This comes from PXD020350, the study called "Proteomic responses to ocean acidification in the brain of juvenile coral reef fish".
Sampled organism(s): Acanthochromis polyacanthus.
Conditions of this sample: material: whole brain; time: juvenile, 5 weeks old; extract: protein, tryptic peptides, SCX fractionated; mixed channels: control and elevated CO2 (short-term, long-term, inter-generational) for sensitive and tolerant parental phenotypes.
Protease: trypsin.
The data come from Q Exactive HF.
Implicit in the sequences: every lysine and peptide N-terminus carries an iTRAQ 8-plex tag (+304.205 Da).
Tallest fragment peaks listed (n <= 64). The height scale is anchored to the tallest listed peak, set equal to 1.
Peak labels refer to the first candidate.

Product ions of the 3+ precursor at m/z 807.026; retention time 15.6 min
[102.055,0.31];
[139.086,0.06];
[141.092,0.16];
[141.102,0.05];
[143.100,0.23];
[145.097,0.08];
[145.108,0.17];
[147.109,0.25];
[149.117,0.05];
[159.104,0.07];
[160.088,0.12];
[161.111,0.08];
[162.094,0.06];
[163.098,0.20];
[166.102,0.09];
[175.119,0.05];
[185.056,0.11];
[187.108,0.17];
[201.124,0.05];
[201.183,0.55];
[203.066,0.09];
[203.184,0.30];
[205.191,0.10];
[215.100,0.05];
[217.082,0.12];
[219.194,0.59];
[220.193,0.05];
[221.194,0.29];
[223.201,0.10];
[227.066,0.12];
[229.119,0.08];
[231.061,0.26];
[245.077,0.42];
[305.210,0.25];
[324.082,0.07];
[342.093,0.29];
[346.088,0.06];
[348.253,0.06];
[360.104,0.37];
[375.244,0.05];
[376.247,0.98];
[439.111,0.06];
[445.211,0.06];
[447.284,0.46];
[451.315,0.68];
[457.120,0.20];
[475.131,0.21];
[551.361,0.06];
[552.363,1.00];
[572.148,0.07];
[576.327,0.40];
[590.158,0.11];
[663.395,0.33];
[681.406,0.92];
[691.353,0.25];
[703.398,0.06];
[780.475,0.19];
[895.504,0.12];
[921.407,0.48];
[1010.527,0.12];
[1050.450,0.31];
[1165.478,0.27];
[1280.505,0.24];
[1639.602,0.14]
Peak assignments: 451.315: y1 +K, 552.363: y2 +T, 681.406: y3 +E, 780.475: y4 +V, 895.504: y5 +D, 1010.527: y6 +D, 376.247: b1 +A, 447.284: b2 +A, 576.327: b3 +E, 691.353: b4 +D, 921.407: b6 +DD, 1050.450: b7 +E, 1165.478: b8 +D, 1280.505: b9 +D, 1639.602: b12 +EDD, 663.395: y3-H2O, 348.253: a1, 187.108: int DV-CO, 201.124: int VE-CO, 203.066: int DD-CO, 215.100: int DV, 217.082: int ED-CO, 227.066: int ED-H2O, 229.119: int VE, 231.061: int DD, 245.077: int ED, 342.093: int EDD-H2O, 346.088: int DDD, 360.104: int EDD, 475.131: int EDDD, 102.055: immonium E, 305.210: whole tag
Top candidate: AAEDDDEDDEDDVETK, secure, 99%
PTMs: only the fixed ones | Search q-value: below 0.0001 | Protein's organism: Acanthochromis polyacanthus | Neutral mass: 2418.056 Da | Order not shown by the fragments: none